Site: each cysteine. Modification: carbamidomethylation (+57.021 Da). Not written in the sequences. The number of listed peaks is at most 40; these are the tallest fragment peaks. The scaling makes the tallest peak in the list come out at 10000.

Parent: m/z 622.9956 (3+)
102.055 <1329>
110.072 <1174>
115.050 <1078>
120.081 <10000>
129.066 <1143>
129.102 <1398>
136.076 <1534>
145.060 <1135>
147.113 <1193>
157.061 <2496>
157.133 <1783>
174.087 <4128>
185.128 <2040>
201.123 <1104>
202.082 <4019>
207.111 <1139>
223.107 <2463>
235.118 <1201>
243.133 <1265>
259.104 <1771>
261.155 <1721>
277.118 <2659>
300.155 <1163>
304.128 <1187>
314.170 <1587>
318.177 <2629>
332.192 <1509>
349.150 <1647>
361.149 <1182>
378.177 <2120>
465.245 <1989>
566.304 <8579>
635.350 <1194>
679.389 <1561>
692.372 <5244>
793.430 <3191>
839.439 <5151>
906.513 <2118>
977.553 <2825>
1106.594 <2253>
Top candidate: NSFEVALEALNLPHANK
Assignment confidence: 0.99
Modified residues: none | Theoretical neutral mass: 1865.9636 Da | Bonds covered: 11 of 16 | Neutral mass: 1865.965 Da | Residues whose order the peaks leave open: N1-S2, E4-L7, P13-H14
Peak assignments:
y1	147.113
y2	261.155
y3	332.192
y5	566.304
y6	679.389
y7	793.430
y8	906.513
y9	977.553
y10	1106.594
b2	202.082
b3	349.150
y1-H2O	129.102
a2	174.087
int. AL-CO	157.133
int. AL	185.128
int. PH	235.118
int. LE	243.133
int. FE	277.118
int. EVA	300.155
int. ALE	314.170
Imm-E	102.055
Imm-H	110.072
Imm-F	120.081

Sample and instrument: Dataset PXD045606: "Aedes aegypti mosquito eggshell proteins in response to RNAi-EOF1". Species of origin: Aedes aegypti aegypti. Aedes aegypti females were injected with dsRNA against eggshell organizing factor 1 (EOF1) or a firefly luciferase control, then blood fed. Eggshells from mature follicles were isolated and their proteins compared by proteomics to find proteins changed by EOF1 knockdown. Recorded for this sample: material: eggshell from mature ovarian follicles; extract: 6 M guanidine hydrochloride extraction, gel band; time: 4 days after blood meal. Protease used: trypsin. Acquisition was done on Q Exactive Plus.